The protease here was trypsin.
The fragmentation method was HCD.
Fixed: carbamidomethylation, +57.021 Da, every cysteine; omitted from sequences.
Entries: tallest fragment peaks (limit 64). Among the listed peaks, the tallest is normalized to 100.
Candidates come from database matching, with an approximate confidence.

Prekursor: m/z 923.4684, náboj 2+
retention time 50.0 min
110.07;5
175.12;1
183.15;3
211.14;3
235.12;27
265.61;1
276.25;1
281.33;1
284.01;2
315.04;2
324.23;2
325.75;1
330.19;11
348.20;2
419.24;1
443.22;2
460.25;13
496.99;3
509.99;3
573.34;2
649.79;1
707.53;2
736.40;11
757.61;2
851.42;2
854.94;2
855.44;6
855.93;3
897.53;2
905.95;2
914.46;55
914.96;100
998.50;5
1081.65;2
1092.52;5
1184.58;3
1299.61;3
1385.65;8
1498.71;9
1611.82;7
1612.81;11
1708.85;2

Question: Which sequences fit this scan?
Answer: HPIISNWFDYIPSTR
Chance of being right: 0.99

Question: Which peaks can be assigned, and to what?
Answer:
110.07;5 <H immonium>
175.12;1 <y1>
183.15;3 <int. PI-CO>
211.14;3 <int. PI>
235.12;27 <b2>
265.61;1 <?>
276.25;1 <?>
281.33;1 <?>
284.01;2 <?>
315.04;2 <?>
324.23;2 <int. PII>
325.75;1 <?>
330.19;11 <b3-H2O>
348.20;2 <b3>
419.24;1 <?>
443.22;2 <y4-NH3>
460.25;13 <y4>
496.99;3 <?>
509.99;3 <?>
573.34;2 <y5>
649.79;1 <?>
707.53;2 <?>
736.40;11 <y6>
757.61;2 <?>
851.42;2 <y7>
854.94;2 <y14++>
855.44;6 <?>
855.93;3 <?>
897.53;2 <?>
905.95;2 <?>
914.46;55 <p-H2O++>
914.96;100 <p-NH3++>
998.50;5 <y8>
1081.65;2 <?>
1092.52;5 <b9-H2O>
1184.58;3 <y9>
1299.61;3 <?>
1385.65;8 <y11>
1498.71;9 <y12>
1611.82;7 <y13>
1612.81;11 <y13 iso1>
1708.85;2 <y14>